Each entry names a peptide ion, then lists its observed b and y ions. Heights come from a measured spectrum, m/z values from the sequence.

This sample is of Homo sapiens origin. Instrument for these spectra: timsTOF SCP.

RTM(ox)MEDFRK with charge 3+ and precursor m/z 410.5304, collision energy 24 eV
(258.16,40) (b2)
(303.21,33) (y2)
(405.19,46) (b3)
(450.28,100) (y3)
(536.23,61) (b4)
(537.24,53) (y8 2+)
(565.31,90) (y4)
(694.35,55) (y5)
(780.30,31) (b6)
(825.39,25) (y6)

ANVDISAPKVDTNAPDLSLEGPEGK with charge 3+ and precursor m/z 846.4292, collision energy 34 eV
(285.16,27) (b3)
(400.18,56) (b4)
(487.25,58) (y5)
(513.27,51) (b5)
(571.29,100) (y11 2+)
(600.30,42) (b6)
(606.32,39) (b12 2+)
(606.81,63) (y12 2+)
(616.29,39) (y6)
(663.34,42) (b13 2+)
(663.83,12) (y13 2+)
(671.34,48) (b7)
(698.86,66) (b14 2+)
(729.38,48) (y7)
(804.90,59) (b16 2+)
(816.41,48) (y8)
(885.45,81) (y17 2+)
(933.98,34) (y18 2+)
(1013.01,58) (y20 2+)
(1127.07,37) (y22 2+)
(1141.57,33) (y11)
(1212.61,33) (y12)
(1396.71,21) (b14)

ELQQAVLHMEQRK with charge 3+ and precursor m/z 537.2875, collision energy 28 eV
(371.19,72) (b3)
(414.71,89) (y6 2+)
(431.27,88) (y3)
(471.25,93) (y7 2+)
(520.79,68) (y8 2+)
(525.77,83) (b9 2+)
(556.31,67) (y9 2+)
(560.32,89) (y4)
(570.29,67) (b5)
(620.33,100) (y10 2+)
(684.36,72) (y11 2+)
(691.36,58) (y5)
(740.91,59) (y12 2+)
(828.41,21) (y6)
(941.50,52) (y7)
(1040.57,49) (y8)
(1111.60,50) (y9)

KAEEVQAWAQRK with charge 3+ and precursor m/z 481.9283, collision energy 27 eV
(303.21,28) (y2)
(329.18,38) (b3)
(343.18,59) (b6 2+)
(344.70,44) (y5 2+)
(431.27,30) (y3)
(458.22,55) (b4)
(471.74,69) (b8 2+)
(502.31,100) (y4)
(557.29,65) (b5)
(558.30,46) (y9 2+)
(622.82,35) (y10 2+)
(658.34,44) (y11 2+)
(685.35,39) (b6)
(688.39,38) (y5)
(756.39,48) (b7)
(759.43,19) (y6)
(887.48,28) (y7)
(986.55,33) (y8)